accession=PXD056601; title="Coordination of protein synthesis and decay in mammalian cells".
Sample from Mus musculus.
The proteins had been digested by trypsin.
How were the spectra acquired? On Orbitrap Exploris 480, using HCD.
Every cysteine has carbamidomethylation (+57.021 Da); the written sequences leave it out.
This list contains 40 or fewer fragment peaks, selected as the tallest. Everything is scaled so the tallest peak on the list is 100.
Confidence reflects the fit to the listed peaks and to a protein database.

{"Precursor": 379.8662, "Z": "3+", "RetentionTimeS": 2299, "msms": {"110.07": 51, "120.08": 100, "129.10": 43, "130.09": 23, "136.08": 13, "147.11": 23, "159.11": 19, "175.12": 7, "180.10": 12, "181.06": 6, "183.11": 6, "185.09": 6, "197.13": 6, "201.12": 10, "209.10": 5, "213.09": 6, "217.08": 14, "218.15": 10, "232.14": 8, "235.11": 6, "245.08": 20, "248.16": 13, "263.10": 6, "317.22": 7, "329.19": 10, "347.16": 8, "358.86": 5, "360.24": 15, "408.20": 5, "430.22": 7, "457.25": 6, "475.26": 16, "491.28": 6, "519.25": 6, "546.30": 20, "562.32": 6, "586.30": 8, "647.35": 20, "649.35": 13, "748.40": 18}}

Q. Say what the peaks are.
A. 129.10 = y1-H2O; 147.11 = y1; 130.09 = y1-NH3; 248.16 = y2; 649.35 = y6; 562.32 = y5; 491.28 = y4; 197.13 = b2-CH4SO

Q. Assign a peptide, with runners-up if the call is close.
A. LM[Oxidation]EVSADKTK
Match confidence: 0.99

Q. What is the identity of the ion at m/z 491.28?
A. m/z 491.28 is identified as y4, representing the last 4 residues (DKTK), charge 1+.

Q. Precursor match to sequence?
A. Calculated m/z: 379.8655; error: +1.8 ppm.

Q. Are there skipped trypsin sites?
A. 1, namely after K8.